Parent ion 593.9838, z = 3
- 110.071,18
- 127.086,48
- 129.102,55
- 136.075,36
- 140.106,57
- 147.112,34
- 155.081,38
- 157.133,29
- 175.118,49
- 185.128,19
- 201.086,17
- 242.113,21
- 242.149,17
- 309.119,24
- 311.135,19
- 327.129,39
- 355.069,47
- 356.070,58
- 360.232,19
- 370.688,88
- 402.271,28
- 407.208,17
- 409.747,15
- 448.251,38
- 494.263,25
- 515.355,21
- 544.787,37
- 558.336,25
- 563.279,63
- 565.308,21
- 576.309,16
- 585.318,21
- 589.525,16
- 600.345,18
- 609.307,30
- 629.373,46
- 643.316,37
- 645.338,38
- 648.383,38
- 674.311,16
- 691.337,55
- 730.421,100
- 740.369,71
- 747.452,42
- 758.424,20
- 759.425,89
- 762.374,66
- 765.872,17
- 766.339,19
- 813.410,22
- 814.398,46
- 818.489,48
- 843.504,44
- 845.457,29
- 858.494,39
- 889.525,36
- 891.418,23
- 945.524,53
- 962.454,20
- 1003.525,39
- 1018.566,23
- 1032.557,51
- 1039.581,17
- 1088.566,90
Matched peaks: 175.118 [y1 +R]; 448.251 [y4 +TAT]; 563.279 [y5 +D]; 691.337 [y6 +Q]; 762.374 [y7 +A]; 891.418 [y8 +E]; 962.454 [y9 +A]; 185.128 [b2 +IA]; 648.383 [b6]; 747.452 [b7 +V]; 818.489 [b8 +A]; 409.747 [b8^2+]; 889.525 [b9 +A]; 1018.566 [b10 +E]; 674.311 [y6-17]; 730.421 [b7-17]; 157.133 [a2]; 242.149 [internal AVA]; 110.071 [H immonium]
First choice: IAHAK(+56.03)AVAAEAQDTATR
Posterior probability: 0.90
Molecular formula: C75H126N24O26 | Calculated monoisotopic mass: 1778.9275 Da | Mass error: +1.2 ppm | Explained intensity: 30% | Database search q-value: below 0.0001 | Taxon: Homo sapiens | Measured neutral mass: 1778.930 Da

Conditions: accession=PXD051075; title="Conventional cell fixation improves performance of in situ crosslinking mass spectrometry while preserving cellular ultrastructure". Organisms in this study: Escherichia coli and Homo sapiens. Proteins were proteolysed with trypsin. Acquisition details: instrument Orbitrap Eclipse, fragmentation HCD.